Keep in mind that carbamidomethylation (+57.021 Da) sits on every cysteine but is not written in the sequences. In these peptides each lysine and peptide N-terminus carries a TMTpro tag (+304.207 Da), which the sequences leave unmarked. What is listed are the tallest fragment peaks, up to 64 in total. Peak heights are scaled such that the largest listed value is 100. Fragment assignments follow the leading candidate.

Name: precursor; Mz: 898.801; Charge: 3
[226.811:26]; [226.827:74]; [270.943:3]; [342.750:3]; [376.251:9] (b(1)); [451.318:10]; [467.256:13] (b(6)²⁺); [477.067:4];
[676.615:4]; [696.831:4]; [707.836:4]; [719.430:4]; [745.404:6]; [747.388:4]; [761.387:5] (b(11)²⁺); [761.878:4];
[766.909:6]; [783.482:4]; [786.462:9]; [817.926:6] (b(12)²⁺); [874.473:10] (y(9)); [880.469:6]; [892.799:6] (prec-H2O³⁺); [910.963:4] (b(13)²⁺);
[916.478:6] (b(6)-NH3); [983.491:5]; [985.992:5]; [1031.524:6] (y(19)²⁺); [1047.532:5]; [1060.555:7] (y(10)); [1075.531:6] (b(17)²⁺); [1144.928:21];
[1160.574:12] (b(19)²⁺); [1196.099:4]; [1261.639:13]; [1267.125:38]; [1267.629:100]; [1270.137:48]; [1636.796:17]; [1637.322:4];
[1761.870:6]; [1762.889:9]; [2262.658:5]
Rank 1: AQESGRPEFQSLWSGQGLGSLR
Confidence: probable
Could also be: n/a
Elemental formula: C111[13C]7H185N33[15N]2O37 | Monoisotopic mass: 2693.3846 Da | From protein: Nitronate monooxygenase (Bd0573, Q6MQA5) | Protein's organism: Bdellovibrio bacteriovorus | Residues whose order the peaks leave open: Q2-E3, S4-R6, P7-S11, S14-G17, L18-G19, S20-R22

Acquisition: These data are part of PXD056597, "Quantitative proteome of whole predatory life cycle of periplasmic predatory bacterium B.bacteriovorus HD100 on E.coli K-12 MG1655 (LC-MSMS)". Sample: Bdellovibrio bacteriovorus HD100. Conditions of this sample: strain: HD100 and K-12 MG1655; material: cell pellet; genotype: wild type; medium: Ca/HEPES buffer. Digestion enzyme: trypsin. Mass spectrometer: Orbitrap Fusion Lumos.